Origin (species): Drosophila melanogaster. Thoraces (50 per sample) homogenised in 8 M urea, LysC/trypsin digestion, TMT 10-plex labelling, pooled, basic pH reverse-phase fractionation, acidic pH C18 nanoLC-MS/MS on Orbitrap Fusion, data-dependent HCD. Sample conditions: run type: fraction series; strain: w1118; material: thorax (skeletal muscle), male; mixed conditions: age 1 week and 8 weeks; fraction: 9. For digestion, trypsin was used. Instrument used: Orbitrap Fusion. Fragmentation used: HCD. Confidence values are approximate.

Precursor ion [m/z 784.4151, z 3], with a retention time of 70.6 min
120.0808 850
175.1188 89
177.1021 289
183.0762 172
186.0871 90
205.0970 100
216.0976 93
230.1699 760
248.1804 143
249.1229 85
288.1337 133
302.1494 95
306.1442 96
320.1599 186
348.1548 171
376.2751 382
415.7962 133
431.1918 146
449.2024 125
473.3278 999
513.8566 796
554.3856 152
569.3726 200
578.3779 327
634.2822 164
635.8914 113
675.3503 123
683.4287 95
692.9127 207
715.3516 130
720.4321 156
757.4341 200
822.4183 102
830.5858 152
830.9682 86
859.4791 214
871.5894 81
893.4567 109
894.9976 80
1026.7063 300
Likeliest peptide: [Acetyl]-TGFTNAGFENDEPVK[TMT6plex]PK[TMT6plex] (confidence 99%)
Modified residues: acetylation on the N-terminus, a TMT 6/10/11-plex tag on K15 and a TMT 6/10/11-plex tag on K17
Error: +1.0 ppm
Share of listed intensity explained: 88%
Cleavages seen: 13 of 16
Precursor neutral mass: 2350.223 Da
Explained peaks:
120.0808 850 immonium F
175.1188 89 ?
177.1021 289 GF-CO internal
183.0762 172 b2-H2O
186.0871 90 NA internal
205.0970 100 GF internal
216.0976 93 TN internal
230.1699 760 whole tag
248.1804 143 ?
249.1229 85 FT internal
288.1337 133 GFT-H2O internal
302.1494 95 ?
306.1442 96 GFT internal
320.1599 186 a3
348.1548 171 b3
376.2751 382 y1
415.7962 133 y3++
431.1918 146 b4-H2O
449.2024 125 b4
473.3278 999 y2
513.8566 796 y5++
554.3856 152 PVK[TMT6plex] internal
569.3726 200 y6-H2O++
578.3779 327 y6++
634.2822 164 b6
635.8914 113 y7++
675.3503 123 ?
683.4287 95 EPVK[TMT6plex] internal
692.9127 207 y8++
715.3516 130 ?
720.4321 156 ?
757.4341 200 y9++
822.4183 102 ?
830.5858 152 y3
830.9682 86 y10++
859.4791 214 y11++
871.5894 81 ?
893.4567 109 ?
894.9976 80 y12++
1026.7063 300 y5